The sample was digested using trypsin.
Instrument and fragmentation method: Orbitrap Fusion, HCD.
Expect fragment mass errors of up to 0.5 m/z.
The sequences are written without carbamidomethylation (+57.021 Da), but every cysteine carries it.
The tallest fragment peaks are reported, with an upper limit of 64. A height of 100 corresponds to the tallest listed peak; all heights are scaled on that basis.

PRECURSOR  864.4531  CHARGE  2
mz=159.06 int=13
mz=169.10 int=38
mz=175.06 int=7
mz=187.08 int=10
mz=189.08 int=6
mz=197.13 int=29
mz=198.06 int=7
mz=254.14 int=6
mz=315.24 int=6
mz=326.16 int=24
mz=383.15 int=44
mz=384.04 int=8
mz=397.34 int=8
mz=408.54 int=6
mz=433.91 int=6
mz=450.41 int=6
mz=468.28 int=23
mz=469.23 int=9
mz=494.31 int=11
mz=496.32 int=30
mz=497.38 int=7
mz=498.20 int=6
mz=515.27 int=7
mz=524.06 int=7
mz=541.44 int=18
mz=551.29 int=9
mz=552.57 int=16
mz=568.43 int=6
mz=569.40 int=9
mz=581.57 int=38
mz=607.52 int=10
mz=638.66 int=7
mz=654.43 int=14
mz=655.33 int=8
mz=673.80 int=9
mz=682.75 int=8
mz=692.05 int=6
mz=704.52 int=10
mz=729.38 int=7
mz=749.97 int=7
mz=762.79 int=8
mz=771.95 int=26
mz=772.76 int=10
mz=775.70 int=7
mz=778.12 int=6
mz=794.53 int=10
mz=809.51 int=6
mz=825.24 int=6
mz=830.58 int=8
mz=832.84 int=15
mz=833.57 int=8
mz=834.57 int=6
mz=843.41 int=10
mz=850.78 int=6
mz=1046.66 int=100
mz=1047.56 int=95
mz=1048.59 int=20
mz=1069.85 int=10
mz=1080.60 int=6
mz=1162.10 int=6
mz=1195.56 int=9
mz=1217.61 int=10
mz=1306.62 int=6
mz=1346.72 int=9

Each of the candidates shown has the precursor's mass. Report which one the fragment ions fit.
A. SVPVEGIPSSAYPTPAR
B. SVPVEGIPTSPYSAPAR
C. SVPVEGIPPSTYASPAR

It is A, SVPVEGIPSSAYPTPAR.

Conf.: firm, 99%
Matched peaks: 541.44 y5, 704.52 y6, 775.70 y7, 1046.66 y10, 524.06 y10(2+), 187.08 b2, 383.15 b4, 569.40 b6, 169.10 b2-H2O, 494.31 b5-H2O, 551.29 b6-H2O, 654.43 a7, 384.04 b4 isotope